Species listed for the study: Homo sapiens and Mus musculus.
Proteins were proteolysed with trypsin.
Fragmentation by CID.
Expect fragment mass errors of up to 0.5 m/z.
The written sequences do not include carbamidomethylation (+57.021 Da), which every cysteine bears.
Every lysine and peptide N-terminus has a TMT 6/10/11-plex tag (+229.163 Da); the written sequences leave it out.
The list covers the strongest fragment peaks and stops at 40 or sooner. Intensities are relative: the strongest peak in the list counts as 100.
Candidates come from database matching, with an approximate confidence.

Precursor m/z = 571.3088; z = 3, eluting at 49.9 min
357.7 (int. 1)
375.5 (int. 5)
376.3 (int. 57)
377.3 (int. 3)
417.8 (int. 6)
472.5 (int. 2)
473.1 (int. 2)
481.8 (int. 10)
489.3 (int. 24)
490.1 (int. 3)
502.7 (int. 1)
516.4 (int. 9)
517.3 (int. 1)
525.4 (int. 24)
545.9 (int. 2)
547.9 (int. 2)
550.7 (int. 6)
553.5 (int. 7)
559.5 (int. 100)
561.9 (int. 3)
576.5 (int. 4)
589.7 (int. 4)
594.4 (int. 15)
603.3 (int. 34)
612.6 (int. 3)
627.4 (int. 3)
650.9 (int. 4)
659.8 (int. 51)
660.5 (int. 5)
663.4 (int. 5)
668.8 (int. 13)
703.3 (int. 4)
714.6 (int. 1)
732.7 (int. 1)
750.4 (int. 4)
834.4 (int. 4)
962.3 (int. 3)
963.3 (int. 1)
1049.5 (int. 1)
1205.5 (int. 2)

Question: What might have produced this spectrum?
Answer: DLMNMQSSSLK
ID confidence: 0.99
Competing matches: n/a

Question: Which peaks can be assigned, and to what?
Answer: 376.3 -> y1, 489.3 -> y2, 576.5 -> y3, 663.4 -> y4, 750.4 -> y5, 703.3 -> b4, 834.4 -> b5, 417.8 -> b5^2, 962.3 -> b6, 481.8 -> b6^2, 1049.5 -> b7, 525.4 -> b7^2, 612.6 -> b9^2, 668.8 -> b10^2, 553.5 -> y8-18^2, 516.4 -> b7-18^2, 1205.5 -> b9-18, 603.3 -> b9-18^2, 659.8 -> b10-18^2, 559.5 -> y3-17 or b8-18^2, 377.3 -> y1+i, 490.1 -> y2+i, 963.3 -> b6+i

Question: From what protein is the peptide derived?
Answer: Protein DOP1B (DOP1B, Q9Y3R5, Homo sapiens), residues 2008 to 2018 (shared; other genes: 1).

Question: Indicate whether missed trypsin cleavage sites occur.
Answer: It has none.

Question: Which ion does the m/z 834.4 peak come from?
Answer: The peak at m/z 834.4 is assigned to b5, which represents the first 5 residues (DLMNM), charge 1+.

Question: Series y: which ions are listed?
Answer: y1, y2, y3, y4 and y5.